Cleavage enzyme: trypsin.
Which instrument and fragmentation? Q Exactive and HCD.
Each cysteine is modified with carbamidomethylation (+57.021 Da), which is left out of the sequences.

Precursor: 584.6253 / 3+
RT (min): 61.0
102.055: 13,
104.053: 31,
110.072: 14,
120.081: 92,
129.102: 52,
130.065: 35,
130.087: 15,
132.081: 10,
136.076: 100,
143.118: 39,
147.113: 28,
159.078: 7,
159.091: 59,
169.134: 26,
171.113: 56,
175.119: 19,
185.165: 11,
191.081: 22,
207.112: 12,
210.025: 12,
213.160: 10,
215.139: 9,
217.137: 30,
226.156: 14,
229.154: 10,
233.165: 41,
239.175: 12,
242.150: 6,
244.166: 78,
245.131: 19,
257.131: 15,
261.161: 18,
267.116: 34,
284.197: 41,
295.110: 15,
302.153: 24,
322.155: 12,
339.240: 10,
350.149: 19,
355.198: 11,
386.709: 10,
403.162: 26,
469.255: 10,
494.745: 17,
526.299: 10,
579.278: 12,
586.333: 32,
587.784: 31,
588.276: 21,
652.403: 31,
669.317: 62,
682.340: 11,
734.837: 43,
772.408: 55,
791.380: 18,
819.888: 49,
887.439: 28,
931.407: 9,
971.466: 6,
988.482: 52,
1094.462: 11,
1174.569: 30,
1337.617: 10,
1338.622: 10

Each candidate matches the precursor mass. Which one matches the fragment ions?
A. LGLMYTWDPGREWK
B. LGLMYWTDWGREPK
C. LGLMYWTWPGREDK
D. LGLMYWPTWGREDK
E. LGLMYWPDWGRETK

Choose B, LGLMYWTDWGREPK. Matches among the b and y ions: 13 for A, 17 for B, 13 for C, 12 for D and 12 for E.

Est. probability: 99%
Assigned peaks: 102.055 -> imm E, 104.053 -> imm M, 129.102 -> y1-H2O, 130.087 -> y1-NH3, 136.076 -> imm Y, 143.118 -> a2, 147.113 -> y1, 159.091 -> imm W, 171.113 -> b2, 217.137 -> internal LM-CO, 226.156 -> y2-H2O, 244.166 -> y2, 245.131 -> internal LM, 267.116 -> internal MY-CO, 284.197 -> b3, 295.110 -> internal MY, 302.153 -> internal GLM, 322.155 -> internal YW-CO, 350.149 -> internal YW, 355.198 -> y3-H2O, 386.709 -> y6++, 403.162 -> internal WTD, 494.745 -> y8++, 579.278 -> y9-NH3++, 586.333 -> y5, 587.784 -> y9++, 669.317 -> y10++, 734.837 -> y11++, 772.408 -> y6, 791.380 -> y12++, 819.888 -> y13++, 887.439 -> y7, 971.466 -> y8-NH3, 988.482 -> y8, 1174.569 -> y9, 1337.617 -> y10, 1338.622 -> y10 isotope